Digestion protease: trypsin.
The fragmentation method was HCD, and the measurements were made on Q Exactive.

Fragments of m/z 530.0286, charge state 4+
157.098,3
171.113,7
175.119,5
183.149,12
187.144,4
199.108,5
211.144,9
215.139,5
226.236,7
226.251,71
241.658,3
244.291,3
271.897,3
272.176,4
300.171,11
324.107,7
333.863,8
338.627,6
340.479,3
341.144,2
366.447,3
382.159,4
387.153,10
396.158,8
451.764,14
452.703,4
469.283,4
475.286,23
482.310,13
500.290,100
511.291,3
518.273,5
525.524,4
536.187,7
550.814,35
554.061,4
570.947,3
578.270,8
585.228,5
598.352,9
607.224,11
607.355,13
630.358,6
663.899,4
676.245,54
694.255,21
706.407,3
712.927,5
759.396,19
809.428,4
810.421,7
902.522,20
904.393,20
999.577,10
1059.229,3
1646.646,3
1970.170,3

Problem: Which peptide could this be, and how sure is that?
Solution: RS(ph)PDASPIITPPVSHPPLR
ID confidence: high, 99%

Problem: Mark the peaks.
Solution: 500.290 is y9++; 676.245 is b6-H2O; 550.814 is y10++; 475.286 is y13+++; 694.255 is b6; 902.522 is y8; 904.393 is b8; 451.764 is y8++; 607.355 is y11++; 482.310 is y4; 183.149 is int. PI-CO; 607.224 is b5; 387.153 is b7-H2O++; 999.577 is y9; 598.352 is y11-H2O++; 211.144 is int. PI; 333.863 is y9+++; 396.158 is b7++; 324.107 is b2; 536.187 is b4; 171.113 is int. TP-CO; 338.627 is b6-H2O++; 215.139 is int. IT; 199.108 is int. TP; 518.273 is int. PPVSH; 175.119 is y1; 452.703 is b8++; 663.899 is y12++; 187.144 is int. IT-CO; 525.524 is precursor-H2O++++; 241.658 is y4++

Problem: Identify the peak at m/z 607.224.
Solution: Identity of m/z 607.224: b5 - the first 5 residues (RSPDA), charge 1+.

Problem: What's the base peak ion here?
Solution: Identity of m/z 500.290: y9++ - the last 9 residues (PPVSHPPLR), charge 2+.